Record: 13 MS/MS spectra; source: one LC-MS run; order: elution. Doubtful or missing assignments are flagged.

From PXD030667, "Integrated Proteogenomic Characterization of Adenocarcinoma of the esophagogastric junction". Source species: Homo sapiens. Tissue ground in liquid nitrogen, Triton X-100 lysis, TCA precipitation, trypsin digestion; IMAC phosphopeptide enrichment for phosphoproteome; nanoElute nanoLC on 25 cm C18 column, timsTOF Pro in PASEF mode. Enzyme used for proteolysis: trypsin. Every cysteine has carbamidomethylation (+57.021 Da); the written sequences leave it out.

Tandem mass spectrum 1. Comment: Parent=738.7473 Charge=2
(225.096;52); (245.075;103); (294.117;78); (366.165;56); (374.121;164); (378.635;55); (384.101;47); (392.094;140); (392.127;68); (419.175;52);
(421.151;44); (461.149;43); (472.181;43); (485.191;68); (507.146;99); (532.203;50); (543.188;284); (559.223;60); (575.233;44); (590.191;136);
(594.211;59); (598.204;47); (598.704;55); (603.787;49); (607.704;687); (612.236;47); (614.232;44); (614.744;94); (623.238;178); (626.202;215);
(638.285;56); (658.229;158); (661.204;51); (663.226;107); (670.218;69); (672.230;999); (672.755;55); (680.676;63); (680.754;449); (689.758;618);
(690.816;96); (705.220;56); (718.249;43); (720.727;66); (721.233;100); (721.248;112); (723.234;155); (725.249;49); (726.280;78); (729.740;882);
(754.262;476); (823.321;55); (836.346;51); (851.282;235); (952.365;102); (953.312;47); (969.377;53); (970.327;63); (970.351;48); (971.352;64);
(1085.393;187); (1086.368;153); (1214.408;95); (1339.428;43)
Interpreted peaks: 225.096 [b2]; 245.075 [y2-18]; 294.117 [b3-98]; 374.121 [y3-18]; 392.094 [b3]; 392.127 [y3]; 421.151 [b7^2]; 461.149 [SEDE internal]; 507.146 [y4]; 543.188 [b9^2]; 598.704 [b10-18^2]; 607.704 [b10^2]; 623.238 [b11-98^2]; 626.202 [b5]; 661.204 [y11-18^2]; 663.226 [b11-18^2]; 670.218 [y11^2]; 672.230 [b11^2]; 689.758 [parent-98^2]; 705.220 [y6-18]; 723.234 [y6]; 729.740 [parent-18^2]; 754.262 [b6]; 851.282 [y7]; 953.312 [b8-17]; 970.327 [y8-18]; 970.351 [b8]; 1085.393 [y9]; 1214.408 [b10]; 1339.428 [y11]
First choice: HSS(ph)PHQSEDEED
Certainty: probable
Bond coverage: 10 of 11
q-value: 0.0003
Protein: Glycogen [starch] synthase, muscle (GYS1, P13807)

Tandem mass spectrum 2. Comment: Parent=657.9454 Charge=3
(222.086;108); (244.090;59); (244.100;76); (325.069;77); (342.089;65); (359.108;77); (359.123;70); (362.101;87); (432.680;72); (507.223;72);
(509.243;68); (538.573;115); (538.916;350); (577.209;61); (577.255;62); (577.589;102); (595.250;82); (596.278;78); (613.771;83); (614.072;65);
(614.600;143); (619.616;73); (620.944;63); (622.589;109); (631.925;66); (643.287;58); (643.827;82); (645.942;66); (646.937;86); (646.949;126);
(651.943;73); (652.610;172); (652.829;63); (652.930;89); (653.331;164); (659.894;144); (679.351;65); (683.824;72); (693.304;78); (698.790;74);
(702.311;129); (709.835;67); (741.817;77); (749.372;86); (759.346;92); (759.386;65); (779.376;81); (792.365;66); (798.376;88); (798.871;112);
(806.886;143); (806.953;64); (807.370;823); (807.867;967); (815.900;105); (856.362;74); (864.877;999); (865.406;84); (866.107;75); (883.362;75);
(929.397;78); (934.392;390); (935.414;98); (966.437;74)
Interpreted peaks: 244.090 [b2]; 342.089 [b3-17]; 359.123 [b3]; 596.278 [y11^2]; 651.943 [parent-18^3]; 652.829 [y13-98^2]; 693.304 [y13-17^2]; 779.376 [y7]; 798.376 [y15-18^2]; 798.871 [y15-17^2]; 807.370 [y15^2]; 807.867 [y15^2 isotope]; 815.900 [y16-98^2]; 856.362 [y16-17^2]; 864.877 [y16^2]; 929.397 [y17^2]; 935.414 [y9-18]
First choice: NEDPNPNTHSSGPST(ph)PLK
Certainty: unlikely
Not ruled out: NEDPNPNTHSSGPS(ph)TPLK (unlikely)

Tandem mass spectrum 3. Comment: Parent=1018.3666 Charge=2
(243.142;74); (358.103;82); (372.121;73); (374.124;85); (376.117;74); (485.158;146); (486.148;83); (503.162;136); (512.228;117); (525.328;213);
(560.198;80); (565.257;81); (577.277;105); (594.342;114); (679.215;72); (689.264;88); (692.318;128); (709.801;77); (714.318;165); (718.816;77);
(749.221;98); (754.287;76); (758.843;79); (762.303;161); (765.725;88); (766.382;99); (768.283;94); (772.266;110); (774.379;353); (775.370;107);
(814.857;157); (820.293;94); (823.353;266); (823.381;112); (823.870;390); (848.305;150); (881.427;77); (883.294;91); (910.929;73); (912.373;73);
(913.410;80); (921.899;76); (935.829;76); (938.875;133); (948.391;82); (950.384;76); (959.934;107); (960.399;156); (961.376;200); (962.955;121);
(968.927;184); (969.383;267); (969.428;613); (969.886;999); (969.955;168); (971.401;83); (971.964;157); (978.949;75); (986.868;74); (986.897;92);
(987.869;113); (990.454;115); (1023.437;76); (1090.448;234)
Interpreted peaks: 374.124 [b3]; 485.158 [b4-18]; 503.162 [b4]; 577.277 [y5]; 749.221 [b6]; 820.293 [a7]; 848.305 [b7]; 950.384 [y8]; 969.383 [parent-98^2]; 1090.448 [y10-98]
First choice: EDEEMDVGT(ph)DEEEETAK
Certainty: possible

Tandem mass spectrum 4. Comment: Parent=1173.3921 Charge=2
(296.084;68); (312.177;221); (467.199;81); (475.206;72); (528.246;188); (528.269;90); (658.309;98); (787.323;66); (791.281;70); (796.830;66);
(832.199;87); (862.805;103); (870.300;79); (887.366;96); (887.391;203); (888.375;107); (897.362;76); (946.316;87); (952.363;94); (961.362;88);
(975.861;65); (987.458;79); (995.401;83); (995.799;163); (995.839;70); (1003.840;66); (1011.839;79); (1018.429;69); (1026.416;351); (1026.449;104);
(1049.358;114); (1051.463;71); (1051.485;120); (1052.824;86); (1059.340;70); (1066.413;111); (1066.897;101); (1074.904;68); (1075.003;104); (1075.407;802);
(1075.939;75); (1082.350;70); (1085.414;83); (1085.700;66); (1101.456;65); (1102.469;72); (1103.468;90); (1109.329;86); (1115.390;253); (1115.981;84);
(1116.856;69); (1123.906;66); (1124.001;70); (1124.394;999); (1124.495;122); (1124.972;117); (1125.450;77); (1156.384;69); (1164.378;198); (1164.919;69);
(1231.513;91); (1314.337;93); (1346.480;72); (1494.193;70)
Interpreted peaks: 312.177 [y2]; 887.391 [y7]; 946.316 [y15-98^2]; 1003.840 [y16-98^2]; 1052.824 [y16^2]; 1116.856 [y17^2]; 1124.394 [parent-98^2]; 1164.378 [parent-18^2]
First choice: LQDS(ph)S(ph)S(ph)EEEDVTEETDHR
Certainty: likely

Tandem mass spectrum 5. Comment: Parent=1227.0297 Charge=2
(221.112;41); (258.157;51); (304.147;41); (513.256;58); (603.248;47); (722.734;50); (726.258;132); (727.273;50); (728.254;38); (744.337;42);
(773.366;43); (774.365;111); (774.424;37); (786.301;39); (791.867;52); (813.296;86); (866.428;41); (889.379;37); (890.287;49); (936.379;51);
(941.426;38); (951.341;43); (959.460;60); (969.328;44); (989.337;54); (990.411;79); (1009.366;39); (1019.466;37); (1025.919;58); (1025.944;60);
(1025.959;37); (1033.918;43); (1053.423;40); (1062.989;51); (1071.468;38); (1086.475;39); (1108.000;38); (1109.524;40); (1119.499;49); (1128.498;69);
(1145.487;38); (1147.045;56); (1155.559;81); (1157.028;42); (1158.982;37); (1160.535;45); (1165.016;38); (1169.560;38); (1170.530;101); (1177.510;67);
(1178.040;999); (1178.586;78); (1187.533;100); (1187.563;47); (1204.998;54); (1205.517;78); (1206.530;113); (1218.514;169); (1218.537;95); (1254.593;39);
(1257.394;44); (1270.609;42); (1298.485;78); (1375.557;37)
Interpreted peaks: 221.112 [y2]; 258.157 [b2]; 513.256 [b4-98]; 726.258 [b5]; 773.366 [y8]; 791.867 [b14-98^2]; 813.296 [b6]; 889.379 [b15^2]; 969.328 [b8-18]; 1019.466 [b19-98^2]; 1155.559 [y11]; 1158.982 [b21-17^2]; 1178.040 [parent-98^2]; 1218.514 [parent-17^2]; 1270.609 [y12]; 1298.485 [b11]
First choice: TRS(ph)WDSSSPVDRPEPEAASPTT
Certainty: likely
Not ruled out: T(ph)RSWDSSSPVDRPEPEAASPTT (unlikely)
Protein: Zinc finger C3HC-type protein 1 (ZC3HC1, Q86WB0)

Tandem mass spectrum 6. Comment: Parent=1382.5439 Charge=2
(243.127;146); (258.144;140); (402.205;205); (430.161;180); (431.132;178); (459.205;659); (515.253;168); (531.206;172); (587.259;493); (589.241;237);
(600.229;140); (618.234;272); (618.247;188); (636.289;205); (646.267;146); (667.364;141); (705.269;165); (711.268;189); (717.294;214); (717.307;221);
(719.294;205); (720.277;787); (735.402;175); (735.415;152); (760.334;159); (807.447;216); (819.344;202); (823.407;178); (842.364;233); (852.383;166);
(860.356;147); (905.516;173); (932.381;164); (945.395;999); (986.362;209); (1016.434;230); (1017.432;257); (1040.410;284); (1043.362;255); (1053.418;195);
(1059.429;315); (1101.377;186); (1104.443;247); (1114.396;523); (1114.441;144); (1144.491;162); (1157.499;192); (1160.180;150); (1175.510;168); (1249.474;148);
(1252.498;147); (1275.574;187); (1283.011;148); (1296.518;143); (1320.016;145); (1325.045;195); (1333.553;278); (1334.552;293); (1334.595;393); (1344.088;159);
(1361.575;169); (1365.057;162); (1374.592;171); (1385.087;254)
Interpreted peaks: 459.205 [b4]; 587.259 [b6]; 720.277 [y6]; 819.344 [y7]; 842.364 [b9-18]; 860.356 [b9]; 945.395 [y9-18]; 1016.434 [y10-18]; 1017.432 [y10-17]; 1040.410 [y20-98^2]; 1104.443 [y22-98^2]; 1144.491 [y11-18]; 1157.499 [b12-18]; 1175.510 [b12]; 1325.045 [y25^2]; 1333.553 [parent-98^2]
First choice: DTLEGAGDTSEVMDT(ph)QAGSVDEEN(deam)GR
Certainty: unlikely
Not ruled out: DTLEGAGDTSEVMDTQAGS(ph)VDEENGR with an M+1 precursor (unlikely)

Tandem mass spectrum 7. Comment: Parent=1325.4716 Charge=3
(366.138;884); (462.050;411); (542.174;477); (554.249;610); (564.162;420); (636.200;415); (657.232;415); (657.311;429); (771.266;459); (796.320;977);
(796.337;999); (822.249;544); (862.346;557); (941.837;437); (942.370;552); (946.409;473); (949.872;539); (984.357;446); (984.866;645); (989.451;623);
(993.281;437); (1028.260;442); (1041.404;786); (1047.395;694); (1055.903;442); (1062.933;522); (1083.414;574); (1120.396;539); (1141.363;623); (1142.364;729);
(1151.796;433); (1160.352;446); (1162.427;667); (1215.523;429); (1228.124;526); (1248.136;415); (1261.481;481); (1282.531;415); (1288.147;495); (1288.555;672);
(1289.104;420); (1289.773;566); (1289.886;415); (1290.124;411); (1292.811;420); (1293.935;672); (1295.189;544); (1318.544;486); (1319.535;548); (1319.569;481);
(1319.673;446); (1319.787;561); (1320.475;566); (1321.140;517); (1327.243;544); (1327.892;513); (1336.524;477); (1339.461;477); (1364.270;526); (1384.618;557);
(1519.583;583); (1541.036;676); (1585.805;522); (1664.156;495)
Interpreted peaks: 796.337 [y6]; 941.837 [b16^2]; 1028.260 [b9]; 1083.414 [b19^2]; 1141.363 [b10]; 1142.364 [b10 isotope]; 1292.811 [parent-98^3]; 1319.787 [parent-17^3]; 1339.461 [b23^2]; 1541.036 [b27-98^2]
First choice: GSAPHS(ph)ES(ph)DLPEQEEEILGS(ph)DDDEQEDPNDYCK
Certainty: unlikely
Not ruled out: GS(ph)APHSES(ph)DLPEQEEEILGS(ph)DDDEQEDPNDYCK (unlikely); GS(ph)APHS(ph)ESDLPEQEEEILGS(ph)DDDEQEDPNDYCK (unlikely)

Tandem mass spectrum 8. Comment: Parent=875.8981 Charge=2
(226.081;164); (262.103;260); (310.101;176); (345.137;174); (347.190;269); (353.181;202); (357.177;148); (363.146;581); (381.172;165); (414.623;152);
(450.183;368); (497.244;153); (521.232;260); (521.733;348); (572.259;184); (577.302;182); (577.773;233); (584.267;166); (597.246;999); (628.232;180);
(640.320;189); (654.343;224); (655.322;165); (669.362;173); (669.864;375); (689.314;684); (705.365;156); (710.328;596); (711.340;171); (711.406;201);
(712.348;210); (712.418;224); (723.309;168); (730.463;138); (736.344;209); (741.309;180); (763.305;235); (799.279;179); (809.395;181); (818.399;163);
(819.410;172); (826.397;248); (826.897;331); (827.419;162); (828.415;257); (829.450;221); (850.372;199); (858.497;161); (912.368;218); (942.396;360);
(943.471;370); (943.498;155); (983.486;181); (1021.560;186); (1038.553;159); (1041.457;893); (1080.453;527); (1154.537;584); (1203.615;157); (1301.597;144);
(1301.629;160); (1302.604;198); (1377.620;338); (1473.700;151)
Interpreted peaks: 262.103 [y2]; 345.137 [y3-18]; 363.146 [y3]; 450.183 [y4]; 521.232 [b10^2]; 577.773 [b11^2]; 597.246 [y5]; 628.232 [b6]; 710.328 [y6]; 723.309 [b7-18]; 736.344 [b14-18^2]; 741.309 [b7]; 809.395 [y7]; 826.897 [parent-98^2]; 942.396 [b9]; 943.471 [b10-98]; 1041.457 [b10]; 1154.537 [b11]; 1203.615 [b12-98]; 1301.629 [b12]
First choice: KSS(ph)TGSISNVLFSTQD
Certainty: unlikely
Not ruled out: KS(ph)STGSISNVLFSTQD (unlikely); KSST(ph)GSISNVLFSTQD (unlikely); KSSTGS(ph)ISNVLFSTQD (unlikely)
Protein: DENN domain-containing protein 4C (DENND4C, Q5VZ89)

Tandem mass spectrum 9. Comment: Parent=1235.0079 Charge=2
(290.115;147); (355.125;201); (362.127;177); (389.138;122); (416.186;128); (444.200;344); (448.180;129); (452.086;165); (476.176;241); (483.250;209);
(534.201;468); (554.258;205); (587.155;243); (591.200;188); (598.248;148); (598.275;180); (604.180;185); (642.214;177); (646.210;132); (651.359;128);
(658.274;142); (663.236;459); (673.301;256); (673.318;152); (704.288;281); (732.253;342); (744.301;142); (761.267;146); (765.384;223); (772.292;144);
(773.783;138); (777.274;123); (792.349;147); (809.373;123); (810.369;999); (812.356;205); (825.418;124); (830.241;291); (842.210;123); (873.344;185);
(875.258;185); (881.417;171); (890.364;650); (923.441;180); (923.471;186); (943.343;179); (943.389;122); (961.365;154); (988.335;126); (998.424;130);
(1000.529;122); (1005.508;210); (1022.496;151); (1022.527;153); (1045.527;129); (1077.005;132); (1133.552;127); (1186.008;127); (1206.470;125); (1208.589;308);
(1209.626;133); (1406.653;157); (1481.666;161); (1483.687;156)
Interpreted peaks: 534.201 [b4-98]; 554.258 [y6-18]; 663.236 [b5-98]; 673.318 [y7]; 777.274 [b6-98]; 792.349 [y8-18]; 810.369 [y8]; 875.258 [b6]; 890.364 [b7-98]; 923.471 [y9]; 988.335 [b7]; 1005.508 [y10-17]; 1022.527 [y10]; 1133.552 [y11-18]; 1186.008 [parent-98^2]; 1208.589 [y12]; 1481.666 [y15]
First choice: WDS(ph)YENLSADGEVLHTQGPVDG
Certainty: probable
Bond coverage: 7 of 21
Protein: Tensin-3 (TNS3, Q68CZ2)

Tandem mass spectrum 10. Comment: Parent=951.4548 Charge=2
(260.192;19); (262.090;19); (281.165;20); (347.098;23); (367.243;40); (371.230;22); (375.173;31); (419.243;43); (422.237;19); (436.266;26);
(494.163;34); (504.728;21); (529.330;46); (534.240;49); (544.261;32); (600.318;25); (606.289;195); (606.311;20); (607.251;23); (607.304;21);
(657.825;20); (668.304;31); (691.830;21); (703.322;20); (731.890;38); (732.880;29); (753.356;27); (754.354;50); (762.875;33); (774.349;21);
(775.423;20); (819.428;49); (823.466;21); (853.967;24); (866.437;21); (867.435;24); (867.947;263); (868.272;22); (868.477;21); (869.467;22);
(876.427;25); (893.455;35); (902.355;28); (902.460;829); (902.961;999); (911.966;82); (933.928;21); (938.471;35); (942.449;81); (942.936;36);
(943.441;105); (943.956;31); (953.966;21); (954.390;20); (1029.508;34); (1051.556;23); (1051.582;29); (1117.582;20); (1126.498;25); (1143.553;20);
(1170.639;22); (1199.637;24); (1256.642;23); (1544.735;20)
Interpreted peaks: 260.192 [y2]; 347.098 [GCE internal]; 367.243 [PLR internal]; 371.230 [y3-18]; 436.266 [b4-98]; 534.240 [b4]; 606.289 [y5]; 668.304 [b11-18^2]; 753.356 [y6]; 754.354 [y12-17^2]; 762.875 [y12^2]; 775.423 [b7-98]; 819.428 [y13^2]; 866.437 [y7]; 867.947 [y14^2]; 902.460 [parent-98^2]; 902.961 [parent-98^2 isotope]; 938.471 [b8-98]; 942.449 [parent-18^2]; 942.936 [parent-17^2]; 1029.508 [y8]; 1051.556 [b9-98]; 1126.498 [y9-17]; 1143.553 [y9]; 1544.735 [b13-98]
First choice: S(ph)PLRPQNYLFGCELK
Certainty: confident
Bond coverage: 10 of 14
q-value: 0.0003
Protein: Nucleophosmin (NPM1, P06748)

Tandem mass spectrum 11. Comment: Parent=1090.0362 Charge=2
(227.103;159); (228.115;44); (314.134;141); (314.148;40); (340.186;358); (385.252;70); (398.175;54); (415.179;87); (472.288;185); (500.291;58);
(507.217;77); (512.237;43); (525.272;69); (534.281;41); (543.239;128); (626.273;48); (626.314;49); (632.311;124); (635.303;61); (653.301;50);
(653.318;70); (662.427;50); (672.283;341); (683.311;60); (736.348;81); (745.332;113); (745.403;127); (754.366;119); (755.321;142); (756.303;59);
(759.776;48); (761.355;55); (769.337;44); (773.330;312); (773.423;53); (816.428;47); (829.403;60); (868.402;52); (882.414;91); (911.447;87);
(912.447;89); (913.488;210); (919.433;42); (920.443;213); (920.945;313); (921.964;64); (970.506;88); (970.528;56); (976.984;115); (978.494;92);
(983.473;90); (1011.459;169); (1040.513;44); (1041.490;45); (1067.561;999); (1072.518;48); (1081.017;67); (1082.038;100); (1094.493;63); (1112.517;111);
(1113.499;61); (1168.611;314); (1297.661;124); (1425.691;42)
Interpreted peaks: 227.103 [b2]; 314.134 [PSE internal]; 340.186 [b3]; 385.252 [y3]; 415.179 [PSET internal]; 472.288 [y4]; 525.272 [y10-18^2]; 534.281 [y10^2]; 543.239 [PSETQ internal]; 632.311 [y5]; 635.303 [b6-18]; 653.318 [b6]; 672.283 [PSETQE internal]; 736.348 [b7-18]; 745.403 [y6]; 754.366 [b7]; 816.428 [y7]; 882.414 [b8]; 911.447 [y17-18^2]; 913.488 [y8]; 920.443 [y17^2]; 920.945 [y17^2 isotope]; 970.506 [y9]; 976.984 [y18^2]; 1011.459 [b9]; 1067.561 [y10]; 1081.017 [parent-18^2]; 1094.493 [b10-18]; 1112.517 [b10]; 1168.611 [y11]; 1297.661 [y12]; 1425.691 [y13]
First choice: PELPSETQETPGPALCSPLR
Certainty: confident
Bond coverage: 14 of 19
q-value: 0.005
Protein: Serine/threonine-protein kinase N1 (PKN1, Q16512)

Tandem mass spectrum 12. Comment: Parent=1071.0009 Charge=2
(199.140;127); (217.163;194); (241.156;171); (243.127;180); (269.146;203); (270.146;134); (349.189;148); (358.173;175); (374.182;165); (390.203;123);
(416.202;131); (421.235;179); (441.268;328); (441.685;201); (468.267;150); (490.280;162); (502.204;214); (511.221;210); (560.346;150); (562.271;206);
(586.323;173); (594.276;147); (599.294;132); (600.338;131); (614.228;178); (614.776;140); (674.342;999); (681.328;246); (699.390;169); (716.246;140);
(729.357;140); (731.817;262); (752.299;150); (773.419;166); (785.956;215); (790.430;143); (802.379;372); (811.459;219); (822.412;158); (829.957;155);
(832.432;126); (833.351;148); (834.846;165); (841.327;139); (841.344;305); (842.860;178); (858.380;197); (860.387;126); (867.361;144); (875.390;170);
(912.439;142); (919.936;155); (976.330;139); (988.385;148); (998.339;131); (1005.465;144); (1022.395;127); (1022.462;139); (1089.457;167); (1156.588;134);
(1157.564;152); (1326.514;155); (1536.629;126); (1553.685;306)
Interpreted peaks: 349.189 [y3]; 390.203 [LEF internal]; 441.268 [b4]; 674.342 [y6]; 841.344 [y7]; 858.380 [y8-98]; 1326.514 [y11-17]; 1536.629 [y13-17]; 1553.685 [y13]
First choice: VVLEFPLQQMDS(ph)PLDSSR
Certainty: likely

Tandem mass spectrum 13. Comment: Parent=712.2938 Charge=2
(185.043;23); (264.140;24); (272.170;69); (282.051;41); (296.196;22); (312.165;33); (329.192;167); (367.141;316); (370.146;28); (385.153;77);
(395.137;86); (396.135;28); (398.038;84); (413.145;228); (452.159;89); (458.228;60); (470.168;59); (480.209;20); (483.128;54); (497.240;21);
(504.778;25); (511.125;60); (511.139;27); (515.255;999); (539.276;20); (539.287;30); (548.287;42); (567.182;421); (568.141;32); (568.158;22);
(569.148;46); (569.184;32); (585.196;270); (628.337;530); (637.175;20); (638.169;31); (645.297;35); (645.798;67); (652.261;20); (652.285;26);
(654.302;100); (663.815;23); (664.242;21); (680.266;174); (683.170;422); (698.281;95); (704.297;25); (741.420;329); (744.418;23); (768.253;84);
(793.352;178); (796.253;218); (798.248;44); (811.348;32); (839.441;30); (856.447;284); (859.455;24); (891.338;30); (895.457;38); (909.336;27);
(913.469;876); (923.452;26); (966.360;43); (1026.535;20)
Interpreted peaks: none made
First choice: no reliable match